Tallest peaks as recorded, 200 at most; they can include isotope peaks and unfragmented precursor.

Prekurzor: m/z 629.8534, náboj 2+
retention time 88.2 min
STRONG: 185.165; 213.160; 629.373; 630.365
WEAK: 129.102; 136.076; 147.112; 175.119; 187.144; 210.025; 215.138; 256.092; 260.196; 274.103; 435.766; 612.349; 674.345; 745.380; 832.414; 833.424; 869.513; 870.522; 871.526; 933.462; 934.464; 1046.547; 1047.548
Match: LVLTSANGQDIK - confident, 99%
Modifications: none | Formula: C54H95N15O19 | Protein: Flagellin (fliC, Q88ES5) | Measured neutral mass: 1257.692 Da
Peak labels: 129.102 (y1-H2O), 147.112 (y1), 185.165 (a2), 187.144 (internal LT-CO), 213.160 (b2), 215.138 (internal LT), 260.196 (y2), 674.345 (y6), 745.380 (y7), 832.414 (y8), 833.424 (y8 13C), 933.462 (y9), 934.464 (y9 13C), 1046.547 (y10), 1047.548 (y10 13C)

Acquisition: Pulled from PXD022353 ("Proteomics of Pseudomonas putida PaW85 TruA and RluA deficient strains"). The sample was sourced from Pseudomonas putida KT2440. The proteins had been digested by trypsin. What were the spectra measured on? LTQ Orbitrap XL.